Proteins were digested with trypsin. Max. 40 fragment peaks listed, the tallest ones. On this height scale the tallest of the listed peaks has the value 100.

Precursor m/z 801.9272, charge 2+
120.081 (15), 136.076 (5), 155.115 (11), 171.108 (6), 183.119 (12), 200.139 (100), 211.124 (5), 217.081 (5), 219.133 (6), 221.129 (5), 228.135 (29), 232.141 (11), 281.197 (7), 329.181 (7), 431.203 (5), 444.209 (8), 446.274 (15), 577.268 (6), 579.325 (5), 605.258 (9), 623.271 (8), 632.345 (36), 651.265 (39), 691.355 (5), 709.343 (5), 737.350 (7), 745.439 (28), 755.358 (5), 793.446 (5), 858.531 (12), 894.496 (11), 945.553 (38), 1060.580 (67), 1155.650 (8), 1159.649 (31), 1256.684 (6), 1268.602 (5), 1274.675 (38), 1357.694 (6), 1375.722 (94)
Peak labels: a2 (200.139), internal TD (217.081), b2 (228.135), y2 (232.141), b3 (329.181), b4 (444.209), y4 (446.274), y6 (745.439), y8 (945.553), y9 (1060.580), y10 (1159.649), y11 (1274.675), y12 (1375.722)
Assignment: NITDVDSLIWTIGR
Estimated probability: 99%
Error: -0.9 ppm; Explained intensity: 65%; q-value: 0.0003; Precursor neutral mass: 1601.840 Da